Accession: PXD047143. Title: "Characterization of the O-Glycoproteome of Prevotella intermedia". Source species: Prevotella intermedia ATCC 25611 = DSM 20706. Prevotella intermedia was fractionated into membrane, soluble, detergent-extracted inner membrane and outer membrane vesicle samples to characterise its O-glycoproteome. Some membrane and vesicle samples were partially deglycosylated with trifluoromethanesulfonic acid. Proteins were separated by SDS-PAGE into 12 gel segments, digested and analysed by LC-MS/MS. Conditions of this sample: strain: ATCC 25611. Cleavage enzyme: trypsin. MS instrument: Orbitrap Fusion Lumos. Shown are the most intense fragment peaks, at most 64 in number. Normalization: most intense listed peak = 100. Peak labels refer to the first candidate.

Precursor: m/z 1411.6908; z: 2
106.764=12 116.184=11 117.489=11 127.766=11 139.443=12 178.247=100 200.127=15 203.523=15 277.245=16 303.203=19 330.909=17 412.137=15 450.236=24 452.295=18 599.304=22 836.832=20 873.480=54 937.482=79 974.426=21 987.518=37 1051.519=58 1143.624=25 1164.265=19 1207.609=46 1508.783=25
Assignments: 303.203 -> y(2) +K[+27.9949]K; 450.236 -> y(3) +M[+15.9949]; 937.482 -> y(7); 1051.519 -> y(8) +N; 1207.609 -> y(10) +GV; 1508.783 -> y(13) +STL; 873.480 -> y(7)-CH4SO; 987.518 -> y(8)-CH4SO; 599.304 -> int(PVSDIS)
Leading candidate: IEDDGSVSPVSDISTLGVNPNYLM[+15.9949]K[+27.9949]K
Probability: 0.35
Observed mass: 2821.367 Da